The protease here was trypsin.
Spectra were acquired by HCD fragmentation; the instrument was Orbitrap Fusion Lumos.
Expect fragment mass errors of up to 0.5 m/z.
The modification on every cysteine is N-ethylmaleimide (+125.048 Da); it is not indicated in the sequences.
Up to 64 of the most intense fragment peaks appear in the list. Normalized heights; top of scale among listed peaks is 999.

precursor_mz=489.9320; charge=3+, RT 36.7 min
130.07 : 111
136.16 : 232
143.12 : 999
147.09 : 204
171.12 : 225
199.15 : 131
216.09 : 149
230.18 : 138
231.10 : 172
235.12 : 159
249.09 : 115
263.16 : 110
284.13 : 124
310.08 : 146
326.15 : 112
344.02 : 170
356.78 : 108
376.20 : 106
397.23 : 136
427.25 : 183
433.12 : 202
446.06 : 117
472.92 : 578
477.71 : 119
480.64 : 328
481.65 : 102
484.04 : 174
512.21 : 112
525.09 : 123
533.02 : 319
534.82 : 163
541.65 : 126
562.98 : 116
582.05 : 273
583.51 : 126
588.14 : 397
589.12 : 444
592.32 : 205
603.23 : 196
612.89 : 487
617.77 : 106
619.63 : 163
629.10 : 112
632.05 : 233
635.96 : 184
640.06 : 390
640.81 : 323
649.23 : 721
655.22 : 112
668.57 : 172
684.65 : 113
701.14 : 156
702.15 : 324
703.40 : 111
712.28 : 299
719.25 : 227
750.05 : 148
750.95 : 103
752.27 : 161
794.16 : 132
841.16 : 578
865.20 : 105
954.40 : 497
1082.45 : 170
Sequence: GINTQIEVTDLHK - very strong, 99%
PTMs: none
Formula: C63H106N18O22
Precursor mass error: +0.9 ppm
Explained intensity: 36%
Bonds covered: 10 of 12
Precursor neutral mass: 1466.774 Da
Fragment assignments:
ion	m/z
y1	147.09
y2	284.13
y3	397.23
y3²⁺	199.15
y4	512.21
y6	712.28
y6²⁺	356.78
y7	841.16
y8	954.40
y8²⁺	477.71
y9	1082.45
y9²⁺	541.65
y10²⁺	592.32
y11²⁺	649.23
b2	171.12
y1-NH3	130.07
a2 or b3²⁺	143.12
precursor-H2O³⁺	484.04